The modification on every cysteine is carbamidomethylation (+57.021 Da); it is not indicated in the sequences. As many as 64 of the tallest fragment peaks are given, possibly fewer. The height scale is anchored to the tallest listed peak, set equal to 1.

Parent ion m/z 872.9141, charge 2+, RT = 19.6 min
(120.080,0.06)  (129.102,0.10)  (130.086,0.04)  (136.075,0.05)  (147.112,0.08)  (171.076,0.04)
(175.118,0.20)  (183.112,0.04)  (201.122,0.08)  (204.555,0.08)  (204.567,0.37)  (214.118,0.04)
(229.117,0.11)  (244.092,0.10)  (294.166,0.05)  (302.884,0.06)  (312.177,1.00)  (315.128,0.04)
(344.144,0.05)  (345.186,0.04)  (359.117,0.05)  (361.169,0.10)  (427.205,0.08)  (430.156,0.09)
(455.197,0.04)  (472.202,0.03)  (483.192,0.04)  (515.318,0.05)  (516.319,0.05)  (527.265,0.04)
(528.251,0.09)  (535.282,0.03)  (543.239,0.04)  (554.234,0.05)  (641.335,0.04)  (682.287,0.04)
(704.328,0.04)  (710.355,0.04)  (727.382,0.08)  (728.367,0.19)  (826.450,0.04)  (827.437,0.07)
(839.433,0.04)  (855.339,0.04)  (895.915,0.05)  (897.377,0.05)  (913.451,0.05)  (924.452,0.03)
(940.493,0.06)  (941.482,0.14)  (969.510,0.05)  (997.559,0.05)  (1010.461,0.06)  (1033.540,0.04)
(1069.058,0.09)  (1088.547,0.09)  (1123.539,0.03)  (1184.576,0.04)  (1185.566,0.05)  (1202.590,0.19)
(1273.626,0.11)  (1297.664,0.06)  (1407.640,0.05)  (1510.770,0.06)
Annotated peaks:
312.177	y2
175.118	y1
728.367	y6
1202.590	y10
941.482	y8
229.117	b2
1273.626	y11
244.092	int DQ
528.251	y4
1088.547	y9
430.156	int DDQA
201.122	a2
427.205	y3
827.437	y7
120.080	immonium F
1185.566	y10-NH3
294.166	y2-H2O
344.144	b3
359.117	int DDQ
543.239	b5
641.335	y5
710.355	y6-H2O
1184.576	y10-H2O
315.128	int DQA
214.118	int NV
472.202	b4
924.452	y8-NH3
Rank 1: LDDQANFNVSLTN(deam)HR
Estimated probability: 99%
Molecular formula: C73H113N23O27 | Mass error: -2.3 ppm | Cleavages seen: 13 of 14 | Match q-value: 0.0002 | Protein: Titin (Ttn, A2ASS6)

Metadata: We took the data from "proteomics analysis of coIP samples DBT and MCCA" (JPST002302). The sample was taken from Mus musculus. The sample: genotype: wild type; treatment: anti-MCCA antibody pull-down. The peptides come from proteins digested with trypsin. These are HCD spectra acquired on Q Exactive.